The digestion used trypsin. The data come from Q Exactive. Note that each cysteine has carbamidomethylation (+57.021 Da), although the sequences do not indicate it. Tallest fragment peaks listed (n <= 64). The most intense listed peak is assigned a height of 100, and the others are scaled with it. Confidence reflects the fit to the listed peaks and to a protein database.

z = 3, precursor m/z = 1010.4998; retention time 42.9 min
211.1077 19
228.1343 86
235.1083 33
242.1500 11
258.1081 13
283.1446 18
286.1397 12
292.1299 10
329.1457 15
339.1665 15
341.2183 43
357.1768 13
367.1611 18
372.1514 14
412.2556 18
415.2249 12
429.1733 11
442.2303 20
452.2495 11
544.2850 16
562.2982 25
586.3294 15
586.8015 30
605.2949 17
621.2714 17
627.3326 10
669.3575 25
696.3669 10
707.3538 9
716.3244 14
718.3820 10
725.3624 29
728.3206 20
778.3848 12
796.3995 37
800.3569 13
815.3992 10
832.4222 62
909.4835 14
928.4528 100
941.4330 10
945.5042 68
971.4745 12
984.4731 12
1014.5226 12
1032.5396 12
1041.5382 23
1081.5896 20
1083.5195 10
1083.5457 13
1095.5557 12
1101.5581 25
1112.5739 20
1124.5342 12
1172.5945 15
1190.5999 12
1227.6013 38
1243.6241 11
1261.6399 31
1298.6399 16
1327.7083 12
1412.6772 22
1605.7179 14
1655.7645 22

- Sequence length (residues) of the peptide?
  It has 30 residues.

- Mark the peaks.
  367.1611 [y(4)], 800.3569 [y(8)], 928.4528 [y(9)], 1041.5382 [y(10)], 1112.5739 [y(11)], 1227.6013 [y(12)], 1298.6399 [y(13)], 1412.6772 [y(14)], 1655.7645 [y(17)], 228.1343 [b(2)], 341.2183 [b(3)], 412.2556 [b(4)], 669.3575 [b(6)], 832.4222 [b(7)], 945.5042 [b(8)], 1032.5396 [b(9)], 1190.5999 [b(11)], 1261.6399 [b(12)], 1095.5557 [y(11)-17], 605.2949 [y(12)-18^2], 211.1077 [b(2)-17], 815.3992 [b(7)-17], 1014.5226 [b(9)-18], 1101.5581 [b(10)-18], 1172.5945 [b(11)-18], 1243.6241 [b(12)-18], 235.1083 [YA internal], 242.1500 [QL internal], 258.1081 [EQ internal], 286.1397 [LGD internal], 292.1299 [QY internal], 329.1457 [AEQ internal], 357.1768 [ALGD internal], 372.1514 [DANA internal], 442.2303 [QLAE internal]

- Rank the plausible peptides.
  VQLAEQYLSSAALGDANADAIKQGTFYAGG
Match confidence: confident

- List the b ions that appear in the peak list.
  b2, b3, b4, b6, b7, b8, b9, b11 and b12.